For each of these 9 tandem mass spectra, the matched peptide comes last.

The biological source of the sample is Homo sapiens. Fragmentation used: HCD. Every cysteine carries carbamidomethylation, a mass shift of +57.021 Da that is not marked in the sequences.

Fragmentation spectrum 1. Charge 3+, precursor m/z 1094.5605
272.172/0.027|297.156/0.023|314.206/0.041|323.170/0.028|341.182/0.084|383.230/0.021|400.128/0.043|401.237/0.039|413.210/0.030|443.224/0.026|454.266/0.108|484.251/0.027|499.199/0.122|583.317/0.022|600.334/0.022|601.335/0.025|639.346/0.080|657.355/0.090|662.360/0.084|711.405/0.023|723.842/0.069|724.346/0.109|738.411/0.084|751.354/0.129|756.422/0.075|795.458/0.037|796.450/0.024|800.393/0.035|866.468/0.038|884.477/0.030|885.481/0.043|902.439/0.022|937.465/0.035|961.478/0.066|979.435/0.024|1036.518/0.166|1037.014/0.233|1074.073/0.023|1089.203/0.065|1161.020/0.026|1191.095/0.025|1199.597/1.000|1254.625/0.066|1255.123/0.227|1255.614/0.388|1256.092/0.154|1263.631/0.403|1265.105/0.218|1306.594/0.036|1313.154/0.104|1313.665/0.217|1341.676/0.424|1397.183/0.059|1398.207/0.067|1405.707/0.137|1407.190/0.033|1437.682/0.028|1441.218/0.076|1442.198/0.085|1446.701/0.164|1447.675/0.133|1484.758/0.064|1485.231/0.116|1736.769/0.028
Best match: SLLSAQGVQPTQPTAFEFVRPYSDYLNPR
Match probability: 0.90
PTMs: none
Marked peaks: 272.172 = y2 | 662.360 = y5 | 937.465 = y15^2 | 1036.518 = y17^2 | 1199.597 = y20^2 | 1263.631 = y21^2 | 1313.154 = y22^2 | 1341.676 = y23^2 | 1405.707 = y24^2 | 1441.218 = y25^2 | 1484.758 = y26^2 | 314.206 = b3 | 401.237 = b4 | 600.334 = b6 | 657.355 = b7 | 756.422 = b8 | 884.477 = b9 | 323.170 = y5-NH3^2 | 1191.095 = y20-NH3^2 | 1254.625 = y21-H2O^2 | 1255.123 = y21-NH3^2 | 1397.183 = y24-NH3^2 | 383.230 = b4-H2O | 454.266 = b5-H2O | 583.317 = b6-NH3 | 639.346 = b7-H2O | 738.411 = b8-H2O | 866.468 = b9-H2O | 1037.014 = y17^2 iso1 | 1313.665 = y22^2 iso1

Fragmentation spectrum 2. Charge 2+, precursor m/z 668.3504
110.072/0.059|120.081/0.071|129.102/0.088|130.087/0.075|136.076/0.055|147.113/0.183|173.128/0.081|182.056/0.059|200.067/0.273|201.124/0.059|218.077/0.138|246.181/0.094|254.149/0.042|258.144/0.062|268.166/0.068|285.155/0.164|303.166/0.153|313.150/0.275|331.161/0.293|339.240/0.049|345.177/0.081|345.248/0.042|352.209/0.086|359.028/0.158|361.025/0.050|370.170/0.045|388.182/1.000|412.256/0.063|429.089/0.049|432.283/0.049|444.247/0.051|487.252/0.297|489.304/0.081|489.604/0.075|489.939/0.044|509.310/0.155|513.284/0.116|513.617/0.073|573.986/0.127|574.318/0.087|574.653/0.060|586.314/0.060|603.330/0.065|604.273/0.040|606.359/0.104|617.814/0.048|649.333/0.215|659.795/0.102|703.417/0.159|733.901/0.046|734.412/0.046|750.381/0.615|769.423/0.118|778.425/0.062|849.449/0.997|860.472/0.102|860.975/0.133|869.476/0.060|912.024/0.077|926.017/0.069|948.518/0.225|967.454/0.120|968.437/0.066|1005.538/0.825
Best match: (carb)-SSLGVVTCGSVVK
Match probability: 0.99
PTMs: carbamylation on the N-terminus
Marked peaks: 147.113 = y1 | 246.181 = y2 | 345.248 = y3 | 432.283 = y4 | 489.304 = y5 | 649.333 = y6 | 750.381 = y7 | 849.449 = y8 | 948.518 = y9 | 1005.538 = y10 | 603.330 = y12^2 | 218.077 = b2 | 331.161 = b3 | 388.182 = b4 | 487.252 = b5 | 586.314 = b6 | 129.102 = y1-H2O | 130.087 = y1-NH3 | 200.067 = b2-H2O | 313.150 = b3-H2O | 370.170 = b4-H2O | 303.166 = a3 | 173.128 = internal-SL-CO | 201.124 = internal-SL | 258.144 = internal-SLG

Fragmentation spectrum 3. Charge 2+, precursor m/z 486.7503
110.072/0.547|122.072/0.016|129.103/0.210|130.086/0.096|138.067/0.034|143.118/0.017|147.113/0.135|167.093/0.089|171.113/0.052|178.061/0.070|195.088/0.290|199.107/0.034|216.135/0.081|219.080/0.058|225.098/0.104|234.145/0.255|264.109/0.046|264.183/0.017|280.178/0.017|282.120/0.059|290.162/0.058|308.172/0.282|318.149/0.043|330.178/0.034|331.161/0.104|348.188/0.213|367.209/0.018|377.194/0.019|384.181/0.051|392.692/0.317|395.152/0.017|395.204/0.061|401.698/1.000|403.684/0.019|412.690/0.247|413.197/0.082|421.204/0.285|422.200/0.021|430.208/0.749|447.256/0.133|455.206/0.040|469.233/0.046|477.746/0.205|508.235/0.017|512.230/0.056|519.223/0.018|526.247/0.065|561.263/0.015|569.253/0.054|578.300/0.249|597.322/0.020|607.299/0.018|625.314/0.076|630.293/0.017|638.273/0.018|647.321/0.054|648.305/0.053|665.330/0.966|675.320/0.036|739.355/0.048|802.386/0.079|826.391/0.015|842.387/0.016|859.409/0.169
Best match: IGHSMVNSK
Match probability: 0.99
PTMs: none
Marked peaks: 147.113 = y1 | 234.145 = y2 | 348.188 = y3 | 447.256 = y4 | 578.300 = y5 | 665.330 = y6 | 802.386 = y7 | 401.698 = y7^2 | 859.409 = y8 | 430.208 = y8^2 | 171.113 = b2 | 308.172 = b3 | 395.204 = b4 | 526.247 = b5 | 625.314 = b6 | 739.355 = b7 | 826.391 = b8 | 129.103 = y1-H2O | 130.086 = y1-NH3 | 216.135 = y2-H2O | 330.178 = y3-H2O | 331.161 = y3-NH3 | 647.321 = y6-H2O | 648.305 = y6-NH3 | 392.692 = y7-H2O^2 | 842.387 = y8-NH3 | 421.204 = y8-H2O^2 | 290.162 = b3-H2O | 377.194 = b4-H2O | 508.235 = b5-H2O | 607.299 = b6-H2O | 143.118 = a2 | 280.178 = a3 | 367.209 = a4 | 597.322 = a6 | 477.746 = parent-H2O^2 | 167.093 = internal-GH-CO | 195.088 = internal-GH | 219.080 = internal-SM | 225.098 = internal-HS | 264.109 = internal-GHS-H2O | 282.120 = internal-GHS | 318.149 = internal-SMV | 455.206 = internal-HSMV | 110.072 = imm H

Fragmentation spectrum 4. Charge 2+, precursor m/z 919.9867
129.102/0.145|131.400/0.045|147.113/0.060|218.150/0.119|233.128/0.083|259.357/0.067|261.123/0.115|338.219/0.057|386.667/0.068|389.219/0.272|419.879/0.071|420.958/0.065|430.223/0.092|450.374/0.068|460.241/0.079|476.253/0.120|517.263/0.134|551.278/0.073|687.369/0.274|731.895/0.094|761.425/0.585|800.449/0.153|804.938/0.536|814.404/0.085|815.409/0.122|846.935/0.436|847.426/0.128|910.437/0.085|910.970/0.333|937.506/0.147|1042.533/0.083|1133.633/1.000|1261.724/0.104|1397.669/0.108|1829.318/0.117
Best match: TESPYKPVHLGLGPTDK
Match probability: 0.99
PTMs: none
Marked peaks: 147.113 = y1 | 460.241 = y4 | 517.263 = y5 | 687.369 = y7 | 800.449 = y8 | 937.506 = y9 | 1133.633 = y11 | 1261.724 = y12 | 761.425 = y14^2 | 804.938 = y15^2 | 846.935 = b16^2 | 129.102 = y1-H2O | 233.128 = internal-PY-CO | 261.123 = internal-PY | 389.219 = internal-PYK | 476.253 = internal-SPYK

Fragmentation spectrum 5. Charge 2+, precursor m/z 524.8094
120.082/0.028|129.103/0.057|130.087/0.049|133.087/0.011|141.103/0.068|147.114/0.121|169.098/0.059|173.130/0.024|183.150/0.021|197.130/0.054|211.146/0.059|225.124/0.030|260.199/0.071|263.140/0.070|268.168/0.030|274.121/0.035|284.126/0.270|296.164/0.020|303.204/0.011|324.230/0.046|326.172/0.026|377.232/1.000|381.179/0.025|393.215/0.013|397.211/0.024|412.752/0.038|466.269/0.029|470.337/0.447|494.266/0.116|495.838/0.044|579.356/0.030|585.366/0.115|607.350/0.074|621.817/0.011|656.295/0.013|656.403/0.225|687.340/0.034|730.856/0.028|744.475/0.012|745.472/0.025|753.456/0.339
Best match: (pyro)-QLAPADPLIK
Match probability: 0.99
PTMs: cyclisation to pyroglutamate on the N-terminus
Marked peaks: 147.114 = y1 | 260.199 = y2 | 470.337 = y4 | 585.366 = y5 | 656.403 = y6 | 753.456 = y7 | 377.232 = y7^2 | 412.752 = y8^2 | 225.124 = b2 | 296.164 = b3 | 393.215 = b4 | 129.103 = y1-H2O | 130.087 = y1-NH3 | 197.130 = a2 | 268.168 = a3 | 141.103 = internal-AP-CO | 169.098 = internal-AP | 183.150 = internal-PL-CO | 211.146 = internal-PL | 284.126 = internal-PAD | 324.230 = internal-PLI | 326.172 = internal-DPL | 381.179 = internal-PADP | 397.211 = internal-ADPL | 494.266 = internal-PADPL | 607.350 = internal-PADPLI

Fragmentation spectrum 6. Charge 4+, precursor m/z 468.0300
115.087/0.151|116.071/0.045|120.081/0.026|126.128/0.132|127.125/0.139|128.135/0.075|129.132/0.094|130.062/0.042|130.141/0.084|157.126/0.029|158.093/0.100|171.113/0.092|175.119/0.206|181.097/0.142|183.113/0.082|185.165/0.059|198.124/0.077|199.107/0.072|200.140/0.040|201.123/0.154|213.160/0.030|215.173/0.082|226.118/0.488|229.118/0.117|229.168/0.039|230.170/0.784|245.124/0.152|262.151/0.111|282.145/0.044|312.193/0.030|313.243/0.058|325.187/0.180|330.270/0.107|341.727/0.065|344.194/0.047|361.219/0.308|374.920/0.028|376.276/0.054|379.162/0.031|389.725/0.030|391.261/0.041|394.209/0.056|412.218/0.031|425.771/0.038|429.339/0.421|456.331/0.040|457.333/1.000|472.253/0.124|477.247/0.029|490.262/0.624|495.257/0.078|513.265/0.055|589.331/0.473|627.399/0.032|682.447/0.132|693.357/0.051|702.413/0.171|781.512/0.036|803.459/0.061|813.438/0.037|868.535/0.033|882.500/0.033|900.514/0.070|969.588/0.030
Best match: TKKVPQVSTPTLVEVSR
Match probability: 0.90
PTMs: none
Marked peaks: 175.119 = y1 | 262.151 = y2 | 361.219 = y3 | 490.262 = y4 | 589.331 = y5 | 702.413 = y6 | 803.459 = y7 | 900.514 = y8 | 158.093 = y1-NH3 | 245.124 = y2-NH3 | 344.194 = y3-NH3 | 472.253 = y4-H2O | 882.500 = y8-H2O | 171.113 = b3-NH3^2 | 312.193 = internal-PTL | 325.187 = internal-VPQ | 412.218 = internal-PQVS | 513.265 = internal-PQVST

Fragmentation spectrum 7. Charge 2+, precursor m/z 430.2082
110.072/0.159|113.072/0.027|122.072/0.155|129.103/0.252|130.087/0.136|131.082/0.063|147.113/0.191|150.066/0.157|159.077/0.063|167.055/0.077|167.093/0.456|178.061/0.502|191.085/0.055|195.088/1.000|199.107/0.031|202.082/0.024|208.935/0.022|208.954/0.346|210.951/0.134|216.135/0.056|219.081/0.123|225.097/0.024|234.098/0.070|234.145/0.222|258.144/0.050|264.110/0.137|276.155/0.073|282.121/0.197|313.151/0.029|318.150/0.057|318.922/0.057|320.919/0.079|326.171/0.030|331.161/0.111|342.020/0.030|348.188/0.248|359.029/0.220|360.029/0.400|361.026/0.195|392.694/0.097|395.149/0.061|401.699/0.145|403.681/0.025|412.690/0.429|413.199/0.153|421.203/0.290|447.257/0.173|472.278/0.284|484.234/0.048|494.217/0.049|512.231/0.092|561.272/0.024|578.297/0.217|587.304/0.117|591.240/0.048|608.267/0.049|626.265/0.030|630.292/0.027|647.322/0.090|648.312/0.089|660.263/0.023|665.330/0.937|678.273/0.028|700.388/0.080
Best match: GHSMVNSK
Match probability: 0.99
PTMs: none
Marked peaks: 147.113 = y1 | 234.145 = y2 | 348.188 = y3 | 447.257 = y4 | 578.297 = y5 | 665.330 = y6 | 401.699 = y7^2 | 195.088 = b2 | 282.121 = b3 | 512.231 = b5 | 129.103 = y1-H2O | 130.087 = y1-NH3 | 216.135 = y2-H2O | 331.161 = y3-NH3 | 561.272 = y5-NH3 | 647.322 = y6-H2O | 392.694 = y7-H2O^2 | 264.110 = b3-H2O | 395.149 = b4-H2O | 494.217 = b5-H2O | 608.267 = b6-H2O | 167.093 = a2 | 484.234 = a5 | 421.203 = parent-H2O^2 | 191.085 = internal-SM-CO | 202.082 = internal-NS | 219.081 = internal-SM | 225.097 = internal-HS | 318.150 = internal-SMV | 110.072 = imm H

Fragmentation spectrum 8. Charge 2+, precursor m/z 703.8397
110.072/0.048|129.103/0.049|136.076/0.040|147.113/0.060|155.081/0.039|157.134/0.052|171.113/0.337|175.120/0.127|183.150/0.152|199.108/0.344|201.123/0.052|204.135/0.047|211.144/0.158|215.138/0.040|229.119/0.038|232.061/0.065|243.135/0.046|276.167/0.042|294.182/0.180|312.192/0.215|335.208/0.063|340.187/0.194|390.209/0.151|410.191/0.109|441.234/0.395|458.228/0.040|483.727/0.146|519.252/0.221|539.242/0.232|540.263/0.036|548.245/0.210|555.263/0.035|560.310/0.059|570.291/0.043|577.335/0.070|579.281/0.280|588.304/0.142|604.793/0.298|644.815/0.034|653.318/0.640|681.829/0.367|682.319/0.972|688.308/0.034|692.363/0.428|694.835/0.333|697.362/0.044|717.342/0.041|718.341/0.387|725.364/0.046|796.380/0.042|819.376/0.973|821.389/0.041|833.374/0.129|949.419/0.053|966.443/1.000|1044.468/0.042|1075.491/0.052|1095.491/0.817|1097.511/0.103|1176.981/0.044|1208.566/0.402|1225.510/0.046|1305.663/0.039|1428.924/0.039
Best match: TPIEFHYENTR
Match probability: 0.99
PTMs: none
Marked peaks: 175.120 = y1 | 276.167 = y2 | 390.209 = y3 | 519.252 = y4 | 682.319 = y5 | 819.376 = y6 | 410.191 = y6^2 | 966.443 = y7 | 483.727 = y7^2 | 1095.491 = y8 | 548.245 = y8^2 | 1208.566 = y9 | 604.793 = y9^2 | 653.318 = y10^2 | 199.108 = b2 | 312.192 = b3 | 441.234 = b4 | 588.304 = b5 | 725.364 = b6 | 949.419 = y7-NH3 | 539.242 = y8-H2O^2 | 294.182 = b3-H2O | 570.291 = b5-H2O | 171.113 = a2 | 560.310 = a5 | 694.835 = parent-H2O^2 | 183.150 = internal-PI-CO | 211.144 = internal-PI | 215.138 = internal-IE-CO | 243.135 = internal-IE | 340.187 = internal-PIE | 110.072 = imm H | 136.076 = imm Y

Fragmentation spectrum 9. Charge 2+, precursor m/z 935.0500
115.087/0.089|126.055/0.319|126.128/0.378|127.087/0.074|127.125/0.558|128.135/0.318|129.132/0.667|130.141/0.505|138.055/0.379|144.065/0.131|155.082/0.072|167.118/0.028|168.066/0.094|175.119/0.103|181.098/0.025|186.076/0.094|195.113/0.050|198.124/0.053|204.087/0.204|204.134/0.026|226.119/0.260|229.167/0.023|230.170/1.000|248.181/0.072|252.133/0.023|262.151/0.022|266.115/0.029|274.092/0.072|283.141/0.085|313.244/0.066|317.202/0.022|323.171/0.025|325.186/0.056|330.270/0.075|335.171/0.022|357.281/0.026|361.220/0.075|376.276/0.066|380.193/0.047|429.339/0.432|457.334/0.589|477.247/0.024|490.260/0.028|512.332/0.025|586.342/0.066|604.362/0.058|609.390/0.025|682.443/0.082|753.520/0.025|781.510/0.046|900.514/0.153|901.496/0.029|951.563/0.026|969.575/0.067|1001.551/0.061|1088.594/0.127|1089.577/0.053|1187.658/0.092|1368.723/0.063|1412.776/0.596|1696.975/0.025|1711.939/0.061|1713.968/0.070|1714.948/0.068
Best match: TKKVPQVSTPTLVEVSR
Match probability: 0.90
PTMs: none
Marked peaks: 175.119 = y1 | 262.151 = y2 | 361.220 = y3 | 490.260 = y4 | 900.514 = y8 | 1088.594 = y10 | 1187.658 = y11 | 1412.776 = y13 | 969.575 = b9 | 951.563 = b9-H2O